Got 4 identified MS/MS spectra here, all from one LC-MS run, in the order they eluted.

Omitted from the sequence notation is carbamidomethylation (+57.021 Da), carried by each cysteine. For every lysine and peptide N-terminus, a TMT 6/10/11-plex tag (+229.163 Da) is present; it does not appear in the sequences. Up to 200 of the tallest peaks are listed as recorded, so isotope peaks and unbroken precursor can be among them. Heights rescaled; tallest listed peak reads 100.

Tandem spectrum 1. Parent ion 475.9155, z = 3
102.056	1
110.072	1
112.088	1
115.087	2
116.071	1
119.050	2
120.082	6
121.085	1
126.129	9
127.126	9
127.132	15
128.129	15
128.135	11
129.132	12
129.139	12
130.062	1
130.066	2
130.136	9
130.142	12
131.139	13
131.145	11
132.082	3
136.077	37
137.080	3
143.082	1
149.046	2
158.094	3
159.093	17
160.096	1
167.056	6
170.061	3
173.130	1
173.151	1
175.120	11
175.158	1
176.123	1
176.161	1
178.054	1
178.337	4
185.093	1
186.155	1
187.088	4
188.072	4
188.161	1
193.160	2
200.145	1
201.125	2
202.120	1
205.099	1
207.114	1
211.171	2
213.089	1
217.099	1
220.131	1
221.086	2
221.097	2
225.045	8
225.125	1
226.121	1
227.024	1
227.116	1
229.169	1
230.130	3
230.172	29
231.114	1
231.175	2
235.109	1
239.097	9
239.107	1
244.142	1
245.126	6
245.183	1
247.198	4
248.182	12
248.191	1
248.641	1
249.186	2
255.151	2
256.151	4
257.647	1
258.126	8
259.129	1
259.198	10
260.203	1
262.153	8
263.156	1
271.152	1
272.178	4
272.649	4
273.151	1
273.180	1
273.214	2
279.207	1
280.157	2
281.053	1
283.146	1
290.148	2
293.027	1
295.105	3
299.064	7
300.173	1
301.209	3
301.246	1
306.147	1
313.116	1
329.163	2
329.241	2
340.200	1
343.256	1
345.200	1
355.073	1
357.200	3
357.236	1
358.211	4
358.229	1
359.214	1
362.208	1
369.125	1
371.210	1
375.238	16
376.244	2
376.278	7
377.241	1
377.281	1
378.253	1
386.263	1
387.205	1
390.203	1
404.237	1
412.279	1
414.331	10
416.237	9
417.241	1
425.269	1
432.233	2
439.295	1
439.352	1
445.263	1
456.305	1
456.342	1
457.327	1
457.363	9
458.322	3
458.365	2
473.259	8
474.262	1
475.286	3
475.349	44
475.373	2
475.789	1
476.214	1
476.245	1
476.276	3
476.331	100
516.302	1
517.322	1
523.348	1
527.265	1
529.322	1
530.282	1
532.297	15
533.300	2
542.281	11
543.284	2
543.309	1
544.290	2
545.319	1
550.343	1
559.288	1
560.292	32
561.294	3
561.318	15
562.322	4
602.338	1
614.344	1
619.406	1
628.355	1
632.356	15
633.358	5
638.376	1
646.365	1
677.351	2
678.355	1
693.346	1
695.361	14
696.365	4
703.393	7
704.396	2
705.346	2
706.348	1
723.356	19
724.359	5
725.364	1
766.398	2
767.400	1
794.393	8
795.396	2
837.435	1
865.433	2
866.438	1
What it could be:
#1 ADGSYAAWLSR [99%]
Fragment assignments: 112.088 = immonium R-NH3, 115.087 = int AA-CO, 126.129 = reporter ion, 127.126 = reporter ion, 127.132 = reporter ion, 128.129 = reporter ion, 128.135 = reporter ion, 129.132 = reporter ion, 129.139 = reporter ion, 130.136 = reporter ion, 130.142 = reporter ion, 131.139 = reporter ion, 131.145 = reporter ion, 136.077 = immonium Y, 137.080 = immonium Y iso1, 143.082 = int AA, 158.094 = y1-NH3, 159.093 = immonium W, 160.096 = immonium W iso1, 173.130 = int LS-CO, 175.120 = y1, 176.123 = y1 iso1, 201.125 = int LS, 207.114 = int YA-CO, 230.130 = int AW-CO, 230.172 = tag ion, 231.175 = tag ion iso1, 235.109 = int YA, 244.142 = y2-H2O, 245.126 = y2-NH3, 258.126 = int AW, 259.129 = int AW iso1, 262.153 = y2, 263.156 = y2 iso1, 272.178 = int WL-CO, 272.649 = y4-NH3^2, 273.151 = y4-NH3^2 iso1, 273.180 = int WL-CO iso1, 273.214 = a1, 300.173 = int WL, 301.209 = b1, 306.147 = int YAA, 329.163 = int AAW, 358.211 = y3-NH3, 359.214 = y3-NH3 iso1, 371.210 = int AWL, 375.238 = y3, 376.244 = y3 iso1, 387.205 = int WLS, 416.237 = b2, 417.241 = b2 iso1, 445.263 = a3, 473.259 = b3, 474.262 = b3 iso1, 532.297 = a4, 533.300 = a4 iso1, 542.281 = b4-H2O, 543.284 = b4-H2O iso1, 543.309 = y4-H2O, 560.292 = b4, 561.294 = b4 iso1, 561.318 = y4, 562.322 = y4 iso1, 614.344 = y5-H2O, 632.356 = y5, 633.358 = y5 iso1, 695.361 = a5, 696.365 = a5 iso1, 703.393 = y6, 704.396 = y6 iso1, 705.346 = b5-H2O, 706.348 = b5-H2O iso1, 723.356 = b5, 724.359 = b5 iso1, 725.364 = b5 iso2, 766.398 = a6, 767.400 = a6 iso1, 794.393 = b6, 795.396 = b6 iso1, 837.435 = a7, 865.433 = b7, 866.438 = b7 iso1

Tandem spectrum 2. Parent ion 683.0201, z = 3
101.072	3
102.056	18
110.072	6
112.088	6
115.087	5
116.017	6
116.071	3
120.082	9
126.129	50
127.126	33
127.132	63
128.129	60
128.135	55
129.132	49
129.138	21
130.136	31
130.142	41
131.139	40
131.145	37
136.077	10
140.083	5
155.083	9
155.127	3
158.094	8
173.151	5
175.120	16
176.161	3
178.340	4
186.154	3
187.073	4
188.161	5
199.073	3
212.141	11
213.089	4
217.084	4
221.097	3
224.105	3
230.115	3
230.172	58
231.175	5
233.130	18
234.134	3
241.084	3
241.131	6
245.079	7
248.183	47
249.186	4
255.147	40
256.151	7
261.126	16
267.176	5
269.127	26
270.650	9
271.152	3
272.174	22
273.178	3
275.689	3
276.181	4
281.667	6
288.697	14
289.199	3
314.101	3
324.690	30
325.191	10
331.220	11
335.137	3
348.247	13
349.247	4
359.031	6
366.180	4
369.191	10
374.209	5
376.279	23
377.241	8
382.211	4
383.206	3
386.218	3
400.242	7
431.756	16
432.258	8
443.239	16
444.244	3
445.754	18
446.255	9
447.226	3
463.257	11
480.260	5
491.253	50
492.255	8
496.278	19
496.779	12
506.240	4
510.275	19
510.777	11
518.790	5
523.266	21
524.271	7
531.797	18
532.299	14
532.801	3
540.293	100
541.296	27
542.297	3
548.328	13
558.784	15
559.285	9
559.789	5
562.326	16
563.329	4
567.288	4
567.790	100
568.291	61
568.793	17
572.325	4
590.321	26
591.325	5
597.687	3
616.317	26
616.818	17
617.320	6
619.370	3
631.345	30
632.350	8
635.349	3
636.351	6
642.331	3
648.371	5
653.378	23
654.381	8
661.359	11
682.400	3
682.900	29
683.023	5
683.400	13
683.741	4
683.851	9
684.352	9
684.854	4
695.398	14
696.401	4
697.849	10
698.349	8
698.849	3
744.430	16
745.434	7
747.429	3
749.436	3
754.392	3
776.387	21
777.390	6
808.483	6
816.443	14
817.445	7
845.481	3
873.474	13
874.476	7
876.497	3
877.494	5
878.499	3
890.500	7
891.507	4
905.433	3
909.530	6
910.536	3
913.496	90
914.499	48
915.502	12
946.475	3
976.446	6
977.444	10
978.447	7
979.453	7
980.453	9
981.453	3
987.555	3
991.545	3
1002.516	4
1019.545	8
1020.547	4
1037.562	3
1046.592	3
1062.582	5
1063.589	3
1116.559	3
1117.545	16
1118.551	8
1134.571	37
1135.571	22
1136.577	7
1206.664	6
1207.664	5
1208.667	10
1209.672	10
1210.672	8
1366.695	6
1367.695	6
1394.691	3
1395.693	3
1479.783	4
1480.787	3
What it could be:
#1 FRDLEEDPYLPGNPR [99%]
Fragment assignments: 102.056 = immonium E, 112.088 = immonium R-NH3, 120.082 = immonium F, 126.129 = reporter ion, 127.126 = reporter ion, 127.132 = reporter ion, 128.129 = reporter ion, 128.135 = reporter ion, 129.132 = reporter ion, 129.138 = reporter ion, 130.136 = reporter ion, 130.142 = reporter ion, 131.139 = reporter ion, 131.145 = reporter ion, 136.077 = immonium Y, 155.083 = int PG, 158.094 = y1-NH3, 175.120 = y1, 213.089 = int DP, 217.084 = int ED-CO, 230.172 = tag ion, 231.175 = tag ion iso1, 233.130 = int PY-CO, 234.134 = int PY-CO iso1, 245.079 = int ED, 255.147 = y2-NH3, 256.151 = y2-NH3 iso1, 261.126 = int PY, 267.176 = b2^2, 269.127 = int PGN, 270.650 = y5^2, 271.152 = y5^2 iso1, 272.174 = y2, 273.178 = y2 iso1, 324.690 = b3^2, 325.191 = b3^2 iso1, 366.180 = int PGNP, 369.191 = y3-NH3, 374.209 = int PYL, 377.241 = b1, 382.211 = int LPGN, 386.218 = y3, 443.239 = y4, 444.244 = y4 iso1, 445.754 = b5^2, 446.255 = b5^2 iso1, 510.275 = b6^2, 510.777 = b6^2 iso1, 523.266 = y5-NH3, 524.271 = y5-NH3 iso1, 540.293 = y5, 541.296 = y5 iso1, 542.297 = y5 iso2, 558.784 = b7-H2O^2, 559.285 = b7-H2O^2 iso1, 559.789 = b7-H2O^2 iso2, 567.790 = b7^2, 568.291 = b7^2 iso1, 568.793 = b7^2 iso2, 616.317 = b8^2, 616.818 = b8^2 iso1, 617.320 = b8^2 iso2, 631.345 = b3-NH3, 632.350 = b3-NH3 iso1, 636.351 = y6-NH3, 642.331 = int PYLPGN, 648.371 = b3, 653.378 = y6, 654.381 = y6 iso1, 683.023 = parent^3, 697.849 = b9^2, 698.349 = b9^2 iso1, 698.849 = b9^2 iso2, 744.430 = b4-NH3, 745.434 = b4-NH3 iso1, 754.392 = b10^2, 816.443 = y7, 817.445 = y7 iso1, 873.474 = b5-NH3, 874.476 = b5-NH3 iso1, 890.500 = b5, 891.507 = b5 iso1, 913.496 = y8, 914.499 = y8 iso1, 915.502 = y8 iso2, 991.545 = a6, 1002.516 = b6-NH3, 1019.545 = b6, 1020.547 = b6 iso1, 1116.559 = b7-H2O, 1117.545 = b7-NH3, 1118.551 = b7-NH3 iso1, 1134.571 = b7, 1135.571 = b7 iso1, 1136.577 = b7 iso2, 1366.695 = a9, 1367.695 = a9 iso1, 1394.691 = b9, 1395.693 = b9 iso1

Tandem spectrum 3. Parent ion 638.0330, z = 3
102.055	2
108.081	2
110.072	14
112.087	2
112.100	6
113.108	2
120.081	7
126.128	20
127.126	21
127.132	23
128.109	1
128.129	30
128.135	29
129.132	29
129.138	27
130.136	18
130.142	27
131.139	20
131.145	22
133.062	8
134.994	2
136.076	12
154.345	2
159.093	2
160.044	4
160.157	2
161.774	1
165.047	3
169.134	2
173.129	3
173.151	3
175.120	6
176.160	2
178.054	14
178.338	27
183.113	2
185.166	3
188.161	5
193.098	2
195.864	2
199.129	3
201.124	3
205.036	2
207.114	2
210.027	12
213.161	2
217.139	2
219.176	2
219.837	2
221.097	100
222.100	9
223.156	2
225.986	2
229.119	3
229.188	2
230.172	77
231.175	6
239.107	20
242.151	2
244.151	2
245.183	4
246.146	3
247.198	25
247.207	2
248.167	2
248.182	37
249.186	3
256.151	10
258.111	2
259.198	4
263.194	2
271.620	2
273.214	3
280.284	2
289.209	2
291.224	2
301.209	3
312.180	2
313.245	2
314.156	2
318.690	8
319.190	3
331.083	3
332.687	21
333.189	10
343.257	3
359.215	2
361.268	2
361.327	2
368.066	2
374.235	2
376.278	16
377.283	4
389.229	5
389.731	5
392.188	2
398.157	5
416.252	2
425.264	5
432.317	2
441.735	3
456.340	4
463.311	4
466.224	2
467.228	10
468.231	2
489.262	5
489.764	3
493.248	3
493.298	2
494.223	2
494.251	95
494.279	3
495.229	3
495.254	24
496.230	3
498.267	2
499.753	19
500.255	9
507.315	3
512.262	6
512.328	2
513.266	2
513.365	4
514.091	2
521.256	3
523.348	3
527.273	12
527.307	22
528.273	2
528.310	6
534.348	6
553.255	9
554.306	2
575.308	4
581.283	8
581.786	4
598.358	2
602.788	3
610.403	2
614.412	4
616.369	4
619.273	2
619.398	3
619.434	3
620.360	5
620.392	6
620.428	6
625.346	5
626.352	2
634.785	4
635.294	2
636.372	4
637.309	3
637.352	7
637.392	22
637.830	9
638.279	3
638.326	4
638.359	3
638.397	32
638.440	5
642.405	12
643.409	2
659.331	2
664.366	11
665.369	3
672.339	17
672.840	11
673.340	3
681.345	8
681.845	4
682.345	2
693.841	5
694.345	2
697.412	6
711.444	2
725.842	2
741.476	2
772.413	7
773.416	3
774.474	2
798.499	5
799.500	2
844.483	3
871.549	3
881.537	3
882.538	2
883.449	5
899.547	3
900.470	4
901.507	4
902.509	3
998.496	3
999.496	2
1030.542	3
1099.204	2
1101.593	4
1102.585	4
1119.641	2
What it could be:
#1 LLGEVGTLQFAELHR [90%]
Fragment assignments: 102.055 = immonium E, 110.072 = immonium H, 112.087 = immonium R-NH3, 120.081 = immonium F, 126.128 = reporter ion, 127.126 = reporter ion, 127.132 = reporter ion, 128.129 = reporter ion, 128.135 = reporter ion, 129.132 = reporter ion, 129.138 = reporter ion, 130.136 = reporter ion, 130.142 = reporter ion, 131.139 = reporter ion, 131.145 = reporter ion, 175.120 = y1, 230.172 = tag ion, 231.175 = tag ion iso1, 312.180 = y2, 343.257 = b1, 425.264 = y3, 441.735 = y7-H2O^2, 456.340 = b2, 513.365 = b3, 554.306 = y4, 614.412 = a4, 625.346 = y5, 626.352 = y5 iso1, 642.405 = b4, 643.409 = b4 iso1, 741.476 = b5, 772.413 = y6, 773.416 = y6 iso1, 798.499 = b6, 799.500 = b6 iso1, 871.549 = a7, 881.537 = b7-H2O, 882.538 = b7-H2O iso1, 883.449 = y7-NH3, 899.547 = b7, 900.470 = y7

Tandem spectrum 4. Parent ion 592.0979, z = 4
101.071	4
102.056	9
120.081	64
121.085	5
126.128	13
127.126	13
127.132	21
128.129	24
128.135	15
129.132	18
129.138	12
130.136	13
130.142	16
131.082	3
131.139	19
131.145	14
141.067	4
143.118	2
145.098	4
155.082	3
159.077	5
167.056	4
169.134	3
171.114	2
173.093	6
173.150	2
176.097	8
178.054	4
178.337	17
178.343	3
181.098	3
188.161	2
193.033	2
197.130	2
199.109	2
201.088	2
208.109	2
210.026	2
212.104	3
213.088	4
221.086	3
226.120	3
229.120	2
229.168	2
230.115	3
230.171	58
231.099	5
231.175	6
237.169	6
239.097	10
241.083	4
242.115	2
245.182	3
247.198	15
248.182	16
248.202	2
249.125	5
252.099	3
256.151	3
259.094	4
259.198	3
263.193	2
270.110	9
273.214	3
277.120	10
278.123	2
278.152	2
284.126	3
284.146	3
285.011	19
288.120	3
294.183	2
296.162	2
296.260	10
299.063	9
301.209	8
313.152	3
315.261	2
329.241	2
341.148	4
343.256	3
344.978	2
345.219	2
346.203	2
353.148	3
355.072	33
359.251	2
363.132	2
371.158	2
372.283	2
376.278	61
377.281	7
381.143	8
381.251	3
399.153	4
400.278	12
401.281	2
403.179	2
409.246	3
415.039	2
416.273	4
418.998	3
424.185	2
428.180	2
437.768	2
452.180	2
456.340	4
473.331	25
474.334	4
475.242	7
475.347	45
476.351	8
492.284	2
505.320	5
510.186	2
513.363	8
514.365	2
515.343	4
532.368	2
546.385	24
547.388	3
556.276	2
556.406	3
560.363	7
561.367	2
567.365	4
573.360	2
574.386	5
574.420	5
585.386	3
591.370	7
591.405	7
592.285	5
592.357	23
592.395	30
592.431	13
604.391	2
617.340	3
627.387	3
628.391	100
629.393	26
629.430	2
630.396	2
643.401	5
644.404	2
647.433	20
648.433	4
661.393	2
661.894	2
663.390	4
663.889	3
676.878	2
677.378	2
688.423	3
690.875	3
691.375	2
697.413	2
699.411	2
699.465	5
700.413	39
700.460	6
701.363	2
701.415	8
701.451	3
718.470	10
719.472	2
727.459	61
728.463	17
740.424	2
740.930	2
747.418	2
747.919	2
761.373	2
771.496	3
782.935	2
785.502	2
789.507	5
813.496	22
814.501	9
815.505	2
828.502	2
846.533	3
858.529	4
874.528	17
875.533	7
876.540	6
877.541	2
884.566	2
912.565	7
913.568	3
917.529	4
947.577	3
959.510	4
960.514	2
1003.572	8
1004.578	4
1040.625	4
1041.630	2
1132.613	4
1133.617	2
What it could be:
#1 LLEDLVQPPTITQQSPK [99%]
Fragment assignments: 101.071 = immonium Q, 102.056 = immonium E, 126.128 = reporter ion, 127.126 = reporter ion, 127.132 = reporter ion, 128.129 = reporter ion, 128.135 = reporter ion, 129.132 = reporter ion, 129.138 = reporter ion, 130.136 = reporter ion, 130.142 = reporter ion, 131.139 = reporter ion, 131.145 = reporter ion, 230.171 = tag ion, 231.175 = tag ion iso1, 237.169 = y2^2, 315.261 = a1, 343.256 = b1, 359.251 = y1-NH3, 376.278 = y1, 377.281 = y1 iso1, 456.340 = b2, 473.331 = y2, 474.334 = y2 iso1, 560.363 = y3, 561.367 = y3 iso1, 585.386 = b3, 663.390 = y10^2, 663.889 = y10^2 iso1, 688.423 = y4, 700.413 = b4, 701.415 = b4 iso1, 785.502 = a5, 813.496 = b5, 814.501 = b5 iso1, 815.505 = b5 iso2, 884.566 = a6, 912.565 = b6, 913.568 = b6 iso1, 917.529 = y6, 1040.625 = b7, 1041.630 = b7 iso1
Likely interfering peptide: AVLDVFEEGTEASAATAVK, 4+, precursor 592.33. Ions: 400.278 = b2, 475.347 = y2, 513.363 = b3, 546.385 = y3, 628.391 = b4, 647.433 = y4, 718.470 = y5, 727.459 = b5, 789.507 = y6, 874.528 = b6, 876.540 = y7, 947.577 = y8, 1003.572 = b7, 1132.613 = b8

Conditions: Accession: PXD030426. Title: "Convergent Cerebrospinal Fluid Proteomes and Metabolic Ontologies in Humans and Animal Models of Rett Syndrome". The study's record names Homo sapiens and Rattus norvegicus. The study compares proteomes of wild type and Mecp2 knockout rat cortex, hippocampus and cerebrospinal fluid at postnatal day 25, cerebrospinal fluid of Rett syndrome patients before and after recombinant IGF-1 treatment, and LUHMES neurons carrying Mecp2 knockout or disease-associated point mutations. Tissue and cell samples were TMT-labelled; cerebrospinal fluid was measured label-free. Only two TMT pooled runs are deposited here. Digestion: trypsin. Setup: Orbitrap Fusion Lumos, HCD.